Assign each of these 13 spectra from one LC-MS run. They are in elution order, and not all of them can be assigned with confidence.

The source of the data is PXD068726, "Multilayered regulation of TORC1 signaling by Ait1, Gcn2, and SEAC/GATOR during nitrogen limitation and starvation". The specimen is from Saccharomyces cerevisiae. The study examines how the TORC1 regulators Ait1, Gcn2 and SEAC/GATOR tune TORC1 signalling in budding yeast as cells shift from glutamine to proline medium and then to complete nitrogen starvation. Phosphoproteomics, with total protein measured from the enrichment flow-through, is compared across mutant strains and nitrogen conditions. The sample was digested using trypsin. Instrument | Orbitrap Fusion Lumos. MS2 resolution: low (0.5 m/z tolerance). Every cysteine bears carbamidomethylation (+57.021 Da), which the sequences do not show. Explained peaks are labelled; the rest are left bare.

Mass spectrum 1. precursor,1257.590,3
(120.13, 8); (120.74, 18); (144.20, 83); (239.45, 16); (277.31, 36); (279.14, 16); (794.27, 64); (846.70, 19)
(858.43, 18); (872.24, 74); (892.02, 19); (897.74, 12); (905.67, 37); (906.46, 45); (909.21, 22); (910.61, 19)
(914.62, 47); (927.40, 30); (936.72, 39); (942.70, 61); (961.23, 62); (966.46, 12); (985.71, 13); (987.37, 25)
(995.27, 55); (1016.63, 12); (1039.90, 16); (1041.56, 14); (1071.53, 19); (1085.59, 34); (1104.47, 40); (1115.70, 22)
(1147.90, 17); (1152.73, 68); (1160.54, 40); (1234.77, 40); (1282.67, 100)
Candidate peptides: no peptide assigned

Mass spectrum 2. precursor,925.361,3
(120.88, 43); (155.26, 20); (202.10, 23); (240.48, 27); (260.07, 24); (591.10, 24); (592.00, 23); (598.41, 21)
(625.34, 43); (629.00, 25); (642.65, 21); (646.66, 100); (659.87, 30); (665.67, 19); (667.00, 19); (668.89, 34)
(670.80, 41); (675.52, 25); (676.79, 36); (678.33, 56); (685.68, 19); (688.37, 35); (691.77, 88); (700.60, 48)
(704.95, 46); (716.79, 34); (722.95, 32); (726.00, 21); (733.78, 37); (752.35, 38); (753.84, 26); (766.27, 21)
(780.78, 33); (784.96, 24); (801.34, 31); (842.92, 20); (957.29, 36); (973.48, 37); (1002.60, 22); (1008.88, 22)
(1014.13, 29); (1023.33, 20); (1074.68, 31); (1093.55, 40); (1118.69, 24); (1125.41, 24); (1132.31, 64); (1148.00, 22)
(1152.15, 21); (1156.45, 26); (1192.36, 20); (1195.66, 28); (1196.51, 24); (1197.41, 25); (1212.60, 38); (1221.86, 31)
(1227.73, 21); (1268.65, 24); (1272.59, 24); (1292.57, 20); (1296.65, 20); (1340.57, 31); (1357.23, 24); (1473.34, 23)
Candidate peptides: unknown

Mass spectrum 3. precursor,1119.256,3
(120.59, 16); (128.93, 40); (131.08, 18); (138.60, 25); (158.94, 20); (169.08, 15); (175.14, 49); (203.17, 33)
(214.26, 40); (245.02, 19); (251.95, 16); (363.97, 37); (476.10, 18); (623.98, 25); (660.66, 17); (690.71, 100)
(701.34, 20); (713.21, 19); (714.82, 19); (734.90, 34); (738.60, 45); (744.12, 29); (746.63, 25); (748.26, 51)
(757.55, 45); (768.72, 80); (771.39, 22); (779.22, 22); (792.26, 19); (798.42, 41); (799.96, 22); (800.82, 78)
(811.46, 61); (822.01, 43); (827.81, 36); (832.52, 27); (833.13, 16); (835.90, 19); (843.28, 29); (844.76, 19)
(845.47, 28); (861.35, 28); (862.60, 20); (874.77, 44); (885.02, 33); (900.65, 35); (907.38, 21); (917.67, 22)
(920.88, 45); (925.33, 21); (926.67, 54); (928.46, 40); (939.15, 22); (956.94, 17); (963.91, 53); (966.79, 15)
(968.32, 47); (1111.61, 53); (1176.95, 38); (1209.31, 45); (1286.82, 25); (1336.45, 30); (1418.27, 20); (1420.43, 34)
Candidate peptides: unidentified

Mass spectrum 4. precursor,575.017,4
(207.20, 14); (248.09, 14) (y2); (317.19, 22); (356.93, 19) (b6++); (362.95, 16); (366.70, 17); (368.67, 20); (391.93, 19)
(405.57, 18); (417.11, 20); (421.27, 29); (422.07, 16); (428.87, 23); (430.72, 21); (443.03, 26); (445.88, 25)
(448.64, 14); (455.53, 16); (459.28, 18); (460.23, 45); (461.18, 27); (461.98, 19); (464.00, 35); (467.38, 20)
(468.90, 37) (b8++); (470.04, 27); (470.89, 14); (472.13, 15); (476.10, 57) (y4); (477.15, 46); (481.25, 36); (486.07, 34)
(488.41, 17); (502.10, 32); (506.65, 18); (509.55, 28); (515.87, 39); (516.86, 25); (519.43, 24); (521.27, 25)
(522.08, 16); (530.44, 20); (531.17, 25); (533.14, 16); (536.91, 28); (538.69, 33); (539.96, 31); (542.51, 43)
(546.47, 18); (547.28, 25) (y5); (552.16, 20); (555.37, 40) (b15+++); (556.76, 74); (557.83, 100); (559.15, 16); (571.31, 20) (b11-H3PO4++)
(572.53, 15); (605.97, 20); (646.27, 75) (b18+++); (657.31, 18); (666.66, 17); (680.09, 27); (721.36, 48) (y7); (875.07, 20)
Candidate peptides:
1. RVNRADS(+79.97)GDTSSIHSSANNTK | very low
2. RVNRADSGDTS(+79.97)SIHSSANNTK | very low
3. RVNRADSGDTSSIHS(+79.97)SANNTK | very low
4. RVNRADSGDTSSIHSS(+79.97)ANNTK | very low
The fragments leave the site open.

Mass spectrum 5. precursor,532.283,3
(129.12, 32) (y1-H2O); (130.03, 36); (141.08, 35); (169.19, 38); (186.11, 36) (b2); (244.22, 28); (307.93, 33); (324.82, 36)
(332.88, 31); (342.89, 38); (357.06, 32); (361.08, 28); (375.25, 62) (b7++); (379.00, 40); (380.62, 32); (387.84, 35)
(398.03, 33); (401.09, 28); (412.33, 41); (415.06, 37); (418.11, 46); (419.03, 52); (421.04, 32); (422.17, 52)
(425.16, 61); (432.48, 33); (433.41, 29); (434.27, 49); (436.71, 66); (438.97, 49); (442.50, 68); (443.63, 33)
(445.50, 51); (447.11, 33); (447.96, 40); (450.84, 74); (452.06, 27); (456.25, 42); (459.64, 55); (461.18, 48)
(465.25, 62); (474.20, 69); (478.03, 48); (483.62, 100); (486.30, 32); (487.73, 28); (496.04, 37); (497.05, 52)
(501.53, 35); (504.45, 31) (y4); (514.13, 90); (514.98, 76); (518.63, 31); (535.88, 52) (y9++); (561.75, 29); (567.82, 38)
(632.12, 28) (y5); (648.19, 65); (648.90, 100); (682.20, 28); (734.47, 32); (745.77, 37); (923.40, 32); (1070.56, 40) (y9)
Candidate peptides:
1. ANNPQHSITKDEIK | medium

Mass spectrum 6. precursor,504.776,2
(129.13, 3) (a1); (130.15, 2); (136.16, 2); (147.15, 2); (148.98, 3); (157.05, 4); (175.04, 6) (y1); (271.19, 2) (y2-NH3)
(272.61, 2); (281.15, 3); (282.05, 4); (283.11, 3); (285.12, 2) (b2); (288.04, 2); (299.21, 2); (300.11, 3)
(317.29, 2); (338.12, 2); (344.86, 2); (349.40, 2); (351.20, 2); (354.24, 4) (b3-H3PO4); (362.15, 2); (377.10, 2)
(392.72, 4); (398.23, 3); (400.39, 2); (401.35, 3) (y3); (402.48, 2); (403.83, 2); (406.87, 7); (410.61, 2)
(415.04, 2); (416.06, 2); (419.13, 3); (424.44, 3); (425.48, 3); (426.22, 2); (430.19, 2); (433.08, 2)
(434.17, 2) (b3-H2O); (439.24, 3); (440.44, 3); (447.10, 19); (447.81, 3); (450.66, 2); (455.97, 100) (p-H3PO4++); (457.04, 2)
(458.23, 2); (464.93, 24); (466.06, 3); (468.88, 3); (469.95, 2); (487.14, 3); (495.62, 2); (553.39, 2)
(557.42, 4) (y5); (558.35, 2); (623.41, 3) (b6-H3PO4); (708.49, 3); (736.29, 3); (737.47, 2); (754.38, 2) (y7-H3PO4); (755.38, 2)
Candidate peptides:
1. RQS(+79.97)VGLIR | high
Monoisotopic mass: 1007.5277 Da
Taxon: Saccharomyces cerevisiae

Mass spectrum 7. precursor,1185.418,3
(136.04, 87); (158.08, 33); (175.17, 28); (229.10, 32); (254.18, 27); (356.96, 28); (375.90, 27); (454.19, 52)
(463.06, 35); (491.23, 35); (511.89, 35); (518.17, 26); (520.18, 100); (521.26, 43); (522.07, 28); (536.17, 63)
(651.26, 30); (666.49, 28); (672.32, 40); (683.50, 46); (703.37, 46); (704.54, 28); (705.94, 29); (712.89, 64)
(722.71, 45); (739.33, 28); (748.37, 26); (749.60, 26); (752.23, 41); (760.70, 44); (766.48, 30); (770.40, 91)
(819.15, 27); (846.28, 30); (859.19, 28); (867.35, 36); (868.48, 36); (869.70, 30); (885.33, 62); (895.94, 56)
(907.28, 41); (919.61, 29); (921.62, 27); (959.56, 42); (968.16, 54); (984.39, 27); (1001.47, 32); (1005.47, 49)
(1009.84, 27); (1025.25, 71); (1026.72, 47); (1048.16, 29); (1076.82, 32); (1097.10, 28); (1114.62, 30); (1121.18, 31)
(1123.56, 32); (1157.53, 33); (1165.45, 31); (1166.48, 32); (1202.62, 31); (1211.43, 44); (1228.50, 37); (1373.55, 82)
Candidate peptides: unknown

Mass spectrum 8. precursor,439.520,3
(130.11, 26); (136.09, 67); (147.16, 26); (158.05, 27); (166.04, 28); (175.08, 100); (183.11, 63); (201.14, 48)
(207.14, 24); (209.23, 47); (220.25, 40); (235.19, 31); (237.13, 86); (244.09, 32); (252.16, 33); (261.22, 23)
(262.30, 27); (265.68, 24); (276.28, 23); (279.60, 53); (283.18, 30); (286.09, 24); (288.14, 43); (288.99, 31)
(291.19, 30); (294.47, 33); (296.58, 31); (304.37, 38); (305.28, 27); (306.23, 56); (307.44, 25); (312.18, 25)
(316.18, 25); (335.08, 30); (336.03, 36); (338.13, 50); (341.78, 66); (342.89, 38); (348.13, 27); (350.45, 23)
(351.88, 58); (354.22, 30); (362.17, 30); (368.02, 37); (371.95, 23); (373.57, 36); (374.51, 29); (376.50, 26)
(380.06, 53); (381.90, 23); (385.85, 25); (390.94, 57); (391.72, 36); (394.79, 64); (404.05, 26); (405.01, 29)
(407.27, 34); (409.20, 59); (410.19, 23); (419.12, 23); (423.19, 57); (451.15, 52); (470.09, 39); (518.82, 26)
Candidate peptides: no confident match

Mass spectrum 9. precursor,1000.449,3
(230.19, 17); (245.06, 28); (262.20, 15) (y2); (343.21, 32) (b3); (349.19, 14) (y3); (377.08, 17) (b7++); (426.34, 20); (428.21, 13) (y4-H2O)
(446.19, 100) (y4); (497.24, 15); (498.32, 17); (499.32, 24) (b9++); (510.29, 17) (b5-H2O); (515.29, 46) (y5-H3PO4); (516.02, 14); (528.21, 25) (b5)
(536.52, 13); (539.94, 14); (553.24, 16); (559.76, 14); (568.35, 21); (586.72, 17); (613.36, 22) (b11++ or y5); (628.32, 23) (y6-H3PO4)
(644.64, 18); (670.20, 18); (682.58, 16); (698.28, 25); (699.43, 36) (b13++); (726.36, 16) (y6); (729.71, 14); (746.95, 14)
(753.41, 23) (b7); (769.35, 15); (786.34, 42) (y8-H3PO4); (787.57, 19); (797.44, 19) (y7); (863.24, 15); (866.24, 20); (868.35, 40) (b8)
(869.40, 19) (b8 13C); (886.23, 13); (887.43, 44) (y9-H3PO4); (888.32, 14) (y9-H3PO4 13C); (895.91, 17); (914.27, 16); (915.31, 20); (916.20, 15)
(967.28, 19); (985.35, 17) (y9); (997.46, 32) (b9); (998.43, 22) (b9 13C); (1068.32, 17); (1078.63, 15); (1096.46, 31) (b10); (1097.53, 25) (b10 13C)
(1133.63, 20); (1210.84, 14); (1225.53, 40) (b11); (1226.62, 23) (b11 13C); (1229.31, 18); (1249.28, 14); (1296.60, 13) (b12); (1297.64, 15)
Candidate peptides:
1. RADQGPQDEVEATQM(+15.99)NDLTSAIS(+79.97)PSSR | fairly high
Monoisotopic mass: 2998.2975 Da
Taxon: Saccharomyces cerevisiae

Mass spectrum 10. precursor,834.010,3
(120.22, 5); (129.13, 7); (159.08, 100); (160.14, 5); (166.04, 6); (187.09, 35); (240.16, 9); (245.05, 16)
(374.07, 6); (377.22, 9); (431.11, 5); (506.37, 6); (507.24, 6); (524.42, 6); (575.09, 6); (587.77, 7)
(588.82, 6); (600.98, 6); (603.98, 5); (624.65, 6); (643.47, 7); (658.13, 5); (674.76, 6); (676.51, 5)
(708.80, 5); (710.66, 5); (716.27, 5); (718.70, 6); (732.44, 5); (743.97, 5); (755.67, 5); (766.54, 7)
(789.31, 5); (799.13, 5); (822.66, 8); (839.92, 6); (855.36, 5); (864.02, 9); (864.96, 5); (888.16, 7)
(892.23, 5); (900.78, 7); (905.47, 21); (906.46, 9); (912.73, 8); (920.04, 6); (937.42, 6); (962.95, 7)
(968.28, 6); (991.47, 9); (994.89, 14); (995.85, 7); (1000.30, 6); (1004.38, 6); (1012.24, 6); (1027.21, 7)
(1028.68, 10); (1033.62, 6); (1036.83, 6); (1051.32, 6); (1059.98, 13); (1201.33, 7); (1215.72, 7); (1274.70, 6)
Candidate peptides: unknown

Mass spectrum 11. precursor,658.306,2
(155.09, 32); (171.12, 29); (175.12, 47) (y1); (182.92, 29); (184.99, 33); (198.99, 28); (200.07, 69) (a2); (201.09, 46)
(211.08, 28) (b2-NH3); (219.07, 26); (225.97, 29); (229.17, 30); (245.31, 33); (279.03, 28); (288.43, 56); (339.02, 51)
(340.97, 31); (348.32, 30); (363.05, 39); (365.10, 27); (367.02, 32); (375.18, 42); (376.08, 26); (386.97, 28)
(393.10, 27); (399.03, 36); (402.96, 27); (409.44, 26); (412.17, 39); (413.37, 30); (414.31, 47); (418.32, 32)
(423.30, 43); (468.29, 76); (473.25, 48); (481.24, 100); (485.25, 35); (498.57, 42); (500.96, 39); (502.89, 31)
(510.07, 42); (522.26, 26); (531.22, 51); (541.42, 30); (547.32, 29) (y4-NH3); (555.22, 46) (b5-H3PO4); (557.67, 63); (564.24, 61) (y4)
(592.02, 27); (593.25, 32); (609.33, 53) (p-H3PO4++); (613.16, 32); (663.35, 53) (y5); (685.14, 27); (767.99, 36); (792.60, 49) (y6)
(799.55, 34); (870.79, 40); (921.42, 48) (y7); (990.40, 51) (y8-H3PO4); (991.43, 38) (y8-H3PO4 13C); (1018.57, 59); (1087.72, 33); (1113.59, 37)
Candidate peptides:
1. NIS(+79.97)EEVFELR | high
Monoisotopic mass: 1314.5857 Da
Taxon: Saccharomyces cerevisiae

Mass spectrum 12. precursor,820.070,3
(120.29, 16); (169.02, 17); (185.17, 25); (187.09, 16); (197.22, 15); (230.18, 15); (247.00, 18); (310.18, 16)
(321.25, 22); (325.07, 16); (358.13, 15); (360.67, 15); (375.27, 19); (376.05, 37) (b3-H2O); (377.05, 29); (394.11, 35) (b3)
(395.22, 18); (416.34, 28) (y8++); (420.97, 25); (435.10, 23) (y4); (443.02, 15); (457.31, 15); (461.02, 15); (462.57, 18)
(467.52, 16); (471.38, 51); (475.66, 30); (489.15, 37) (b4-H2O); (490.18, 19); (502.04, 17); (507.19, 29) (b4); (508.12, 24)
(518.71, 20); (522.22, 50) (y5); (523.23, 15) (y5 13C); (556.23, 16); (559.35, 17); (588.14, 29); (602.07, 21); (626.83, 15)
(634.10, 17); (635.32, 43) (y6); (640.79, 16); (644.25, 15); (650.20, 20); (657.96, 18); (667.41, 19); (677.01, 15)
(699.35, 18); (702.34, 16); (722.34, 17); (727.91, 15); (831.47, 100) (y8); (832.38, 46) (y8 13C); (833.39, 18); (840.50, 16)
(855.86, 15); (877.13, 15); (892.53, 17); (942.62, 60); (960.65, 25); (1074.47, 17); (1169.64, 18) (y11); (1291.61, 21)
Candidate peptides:
1. EYTLIVNDSSS(+79.97)PIQPVLSSNSK | medium
2. EYTLIVNDS(+79.97)SSPIQPVLSSNSK | very low
3. EYTLIVNDSS(+79.97)SPIQPVLSSNSK | very low
The fragments leave the site open.
Taxon: Saccharomyces cerevisiae

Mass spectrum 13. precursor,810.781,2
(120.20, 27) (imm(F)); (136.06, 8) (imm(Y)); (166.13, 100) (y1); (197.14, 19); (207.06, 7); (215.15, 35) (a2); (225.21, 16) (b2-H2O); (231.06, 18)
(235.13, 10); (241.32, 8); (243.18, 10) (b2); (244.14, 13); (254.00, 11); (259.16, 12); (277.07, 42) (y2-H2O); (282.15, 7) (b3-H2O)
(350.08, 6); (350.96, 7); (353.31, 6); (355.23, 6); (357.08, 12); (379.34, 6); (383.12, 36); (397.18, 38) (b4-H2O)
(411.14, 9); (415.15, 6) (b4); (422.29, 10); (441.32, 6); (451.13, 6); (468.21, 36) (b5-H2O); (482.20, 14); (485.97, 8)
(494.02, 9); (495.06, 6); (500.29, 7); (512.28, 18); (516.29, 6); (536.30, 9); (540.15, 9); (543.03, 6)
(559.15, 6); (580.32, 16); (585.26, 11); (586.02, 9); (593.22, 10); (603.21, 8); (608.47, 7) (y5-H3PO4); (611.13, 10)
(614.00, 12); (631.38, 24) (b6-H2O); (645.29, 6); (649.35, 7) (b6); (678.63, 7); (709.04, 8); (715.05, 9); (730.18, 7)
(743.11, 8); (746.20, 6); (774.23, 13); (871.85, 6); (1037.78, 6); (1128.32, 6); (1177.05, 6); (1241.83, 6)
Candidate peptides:
1. ELGDAYVS(+79.97)S(+79.97)DEEF | fairly high
Monoisotopic mass: 1619.5317 Da
Taxon: Saccharomyces cerevisiae